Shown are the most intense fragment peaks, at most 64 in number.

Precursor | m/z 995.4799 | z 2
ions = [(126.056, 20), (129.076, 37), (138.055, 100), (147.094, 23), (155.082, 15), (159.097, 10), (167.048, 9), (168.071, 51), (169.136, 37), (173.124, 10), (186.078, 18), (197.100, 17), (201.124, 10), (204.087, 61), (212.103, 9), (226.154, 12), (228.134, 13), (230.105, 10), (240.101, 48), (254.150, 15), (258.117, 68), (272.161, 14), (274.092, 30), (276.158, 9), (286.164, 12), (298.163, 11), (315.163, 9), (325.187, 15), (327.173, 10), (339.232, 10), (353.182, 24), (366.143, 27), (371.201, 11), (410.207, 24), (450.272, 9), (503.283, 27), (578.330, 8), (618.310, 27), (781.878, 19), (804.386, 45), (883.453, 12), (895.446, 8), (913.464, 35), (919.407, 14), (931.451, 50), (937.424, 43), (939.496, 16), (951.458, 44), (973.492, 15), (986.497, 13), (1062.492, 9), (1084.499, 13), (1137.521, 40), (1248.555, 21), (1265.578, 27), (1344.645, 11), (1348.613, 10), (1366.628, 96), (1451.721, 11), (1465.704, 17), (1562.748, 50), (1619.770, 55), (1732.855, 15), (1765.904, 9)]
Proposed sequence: EQLGPVTQE[Carbamidomethyl]FWDNLEK, highly likely, 90%
Calculated mass: 1988.9480 Da
Error: -1.4 ppm
Intensity explained: 39%
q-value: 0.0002
Neutral mass: 1988.945 Da
Order not fixed by the main ion series: E1-Q2, N13-L14, E15-K16
Annotation: {"y2": 276.158, "y4": 503.283, "y5": 618.310, "y6": 804.386, "y7": 951.458, "y8": 1137.521, "y9": 1265.578, "y10": 1366.628, "y11": 1465.704, "y12": 1562.748, "y12++": 781.878, "y13": 1619.770, "y14": 1732.855, "y9-NH3": 1248.555, "y10-H2O": 1348.613, "b2-H2O": 240.101, "b3-H2O": 353.182, "b4-H2O": 410.207, "int. GPV": 254.150}

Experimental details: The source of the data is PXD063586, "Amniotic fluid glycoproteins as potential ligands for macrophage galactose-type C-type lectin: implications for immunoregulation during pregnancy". The material is from Homo sapiens. Sample conditions: material: amniotic fluid. Digestion was done with trypsin. Acquired on Orbitrap Exploris 480.